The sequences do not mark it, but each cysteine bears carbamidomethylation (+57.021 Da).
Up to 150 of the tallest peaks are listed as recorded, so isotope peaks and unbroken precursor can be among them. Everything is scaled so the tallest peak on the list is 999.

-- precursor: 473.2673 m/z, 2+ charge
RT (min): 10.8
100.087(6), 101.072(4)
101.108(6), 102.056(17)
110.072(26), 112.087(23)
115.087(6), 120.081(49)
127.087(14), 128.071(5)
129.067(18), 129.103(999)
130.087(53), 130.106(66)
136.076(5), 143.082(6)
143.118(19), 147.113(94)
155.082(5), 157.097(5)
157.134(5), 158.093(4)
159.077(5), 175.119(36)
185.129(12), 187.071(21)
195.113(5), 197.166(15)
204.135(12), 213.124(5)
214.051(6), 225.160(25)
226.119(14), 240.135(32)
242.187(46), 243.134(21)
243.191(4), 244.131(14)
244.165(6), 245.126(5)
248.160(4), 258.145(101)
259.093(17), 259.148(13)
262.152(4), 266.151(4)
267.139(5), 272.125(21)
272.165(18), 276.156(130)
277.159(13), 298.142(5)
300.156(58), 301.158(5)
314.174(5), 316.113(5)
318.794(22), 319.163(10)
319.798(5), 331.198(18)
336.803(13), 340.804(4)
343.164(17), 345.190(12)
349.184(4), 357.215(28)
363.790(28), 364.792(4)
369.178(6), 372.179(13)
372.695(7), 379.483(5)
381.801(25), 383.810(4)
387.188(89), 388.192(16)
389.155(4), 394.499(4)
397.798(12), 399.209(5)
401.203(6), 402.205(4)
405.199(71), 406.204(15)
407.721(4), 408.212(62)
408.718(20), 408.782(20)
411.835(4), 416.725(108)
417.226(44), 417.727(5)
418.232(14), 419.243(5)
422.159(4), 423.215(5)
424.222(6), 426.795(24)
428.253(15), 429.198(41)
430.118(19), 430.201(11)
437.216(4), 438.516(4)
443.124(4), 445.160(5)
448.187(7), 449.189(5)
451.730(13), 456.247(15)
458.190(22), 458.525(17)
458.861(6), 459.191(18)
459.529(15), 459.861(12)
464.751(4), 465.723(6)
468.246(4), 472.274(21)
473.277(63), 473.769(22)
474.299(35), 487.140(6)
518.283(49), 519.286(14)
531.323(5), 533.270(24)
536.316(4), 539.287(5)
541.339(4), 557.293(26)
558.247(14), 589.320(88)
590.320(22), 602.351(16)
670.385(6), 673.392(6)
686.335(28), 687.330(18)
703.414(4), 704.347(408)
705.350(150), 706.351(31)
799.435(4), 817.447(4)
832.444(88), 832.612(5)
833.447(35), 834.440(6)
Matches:
#1 LKDAIEEK (firm)
Modified residues: none | Formula: C41H72N10O15 | Monoisotopic mass: 944.5179 Da | Mass error: +2.3 ppm | Matched intensity: 73% | Cleavages seen: 7 of 7 | Measured neutral mass: 944.520 Da
Ions assigned: immonium K = 101.11, immonium E = 102.06, y1-H2O = 129.10, y1-NH3 = 130.09, y1-H2O isotope = 130.11, y1 = 147.11, internal AI-CO = 157.13, internal DA-CO = 159.08, internal AI = 185.13, internal DA = 187.07, b2-NH3 = 225.16, b2 = 242.19, internal IE = 243.13, b2 isotope = 243.19, internal KD = 244.13, y2-H2O = 258.15, internal EE = 259.09, y2-H2O isotope = 259.15, y2 = 276.16, y2 isotope = 277.16, internal DAI = 300.16, internal DAI isotope = 301.16, internal AIE = 314.17, b3 = 357.22, internal IEE = 372.18, y3-H2O = 387.19, y3-H2O isotope = 388.19, y3 = 405.20, y3 isotope = 406.20, y7-H2O 2+ = 407.72, y7-NH3 2+ = 408.21, y7 2+ = 416.73, y7 2+ isotope = 417.23, y7 2+ 2nd isotope = 417.73, b4 = 428.25, internal DAIE = 429.20, internal DAIE isotope = 430.20, precursor-NH3 2+ = 464.75, y4 = 518.28, y4 isotope = 519.29, b5 = 541.34, y5 = 589.32, y5 isotope = 590.32, b6 = 670.39, y6-H2O = 686.34, y6 = 704.35, y6 isotope = 705.35, y6 2nd isotope = 706.35, y7 = 832.44, y7 isotope = 833.45

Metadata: Organisms in this study: Homo sapiens and Mus musculus. The study asks what sacsin, the protein lost in the neurodegenerative ataxia ARSACS, does in neurons. Endogenous sacsin was immunoprecipitated from SH-SY5Y cells differentiated into neurons, with SACS knockout cells as the negative control, to find its interactors. Label-free proteomics compared cerebella of 5-month-old Sacs knockout and wild-type mice (3 each, each injected twice). Sample details: strain: SH-SY5Y; material: SH-SY5Y cells differentiated into neurons; genotype: wild type; treatment: anti-sacsin immunoprecipitation; extract: sacsin immunoprecipitation eluate; method: Q Exactive HF. Cleavage enzyme: trypsin. The data were collected using HCD fragmentation.